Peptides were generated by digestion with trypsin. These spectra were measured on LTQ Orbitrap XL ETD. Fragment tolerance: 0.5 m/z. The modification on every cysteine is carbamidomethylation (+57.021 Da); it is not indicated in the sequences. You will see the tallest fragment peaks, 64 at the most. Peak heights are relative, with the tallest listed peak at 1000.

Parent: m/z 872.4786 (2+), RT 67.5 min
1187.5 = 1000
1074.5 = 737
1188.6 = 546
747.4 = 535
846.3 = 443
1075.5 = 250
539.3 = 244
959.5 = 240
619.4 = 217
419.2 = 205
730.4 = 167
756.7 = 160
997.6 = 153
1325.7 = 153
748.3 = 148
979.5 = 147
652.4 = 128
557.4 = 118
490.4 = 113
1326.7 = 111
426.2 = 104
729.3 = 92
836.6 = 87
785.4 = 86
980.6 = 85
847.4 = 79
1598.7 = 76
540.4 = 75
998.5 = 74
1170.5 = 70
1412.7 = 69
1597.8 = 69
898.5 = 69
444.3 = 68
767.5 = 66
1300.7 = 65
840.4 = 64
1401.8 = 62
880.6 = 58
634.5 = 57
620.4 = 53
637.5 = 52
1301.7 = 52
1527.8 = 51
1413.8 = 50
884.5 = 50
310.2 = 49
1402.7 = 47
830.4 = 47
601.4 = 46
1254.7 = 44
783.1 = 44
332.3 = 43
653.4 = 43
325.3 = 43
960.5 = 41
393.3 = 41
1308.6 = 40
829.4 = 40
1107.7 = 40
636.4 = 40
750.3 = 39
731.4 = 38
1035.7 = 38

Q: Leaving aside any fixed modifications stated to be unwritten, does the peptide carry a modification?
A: No, there is none to report.

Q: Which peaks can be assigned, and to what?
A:
* 1187.5 = y11
* 1074.5 = y10
* 1188.6 = y11 isotope
* 747.4 = y7
* 846.3 = y8
* 1075.5 = y10 isotope
* 539.3 = b5-H2O
* 959.5 = y9
* 619.4 = y6
* 419.2 = y4
* 730.4 = y7-NH3
* 756.7 = y14-H2O++
* 997.6 = b9
* 1325.7 = b12
* 748.3 = y7 isotope
* 979.5 = b9-H2O
* 652.4 = b6-H2O
* 557.4 = b5
* 490.4 = y5
* 1326.7 = b12 isotope
* 426.2 = b4-H2O
* 729.3 = y7-H2O
* 785.4 = b7
* 980.6 = b9-H2O isotope
* 847.4 = y8 isotope
* 1598.7 = b15 isotope
* 998.5 = b9 isotope
* 1170.5 = y11-NH3
* 1412.7 = b13
* 1597.8 = b15
* 898.5 = b8
* 444.3 = b4
* 767.5 = b7-H2O
* 1300.7 = y12
* 1401.8 = y13
* 880.6 = b8-H2O
* 620.4 = y6 isotope
* 1301.7 = y12 isotope
* 1413.8 = b13 isotope
* 1402.7 = y13 isotope
* 601.4 = y6-H2O
* 1254.7 = b11
* 332.3 = y3
* 325.3 = b3-H2O
* 960.5 = y9 isotope
* 1308.6 = b12-NH3
* 829.4 = y8-NH3
* 1107.7 = b10-H2O
* 731.4 = y7-NH3 isotope

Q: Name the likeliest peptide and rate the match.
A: LTQTILDLVQEASNAK (almost certain, 99%)

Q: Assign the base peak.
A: Ion y11 is the peak at m/z 1187.5: the last 11 residues (LDLVQEASNAK), charge 1+.

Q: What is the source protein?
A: H/ACA ribonucleoprotein complex subunit 2 (ECC02_004702, A0A7J6Y7V0), residues 120 to 135 (not unique: other genes encoding it, 1).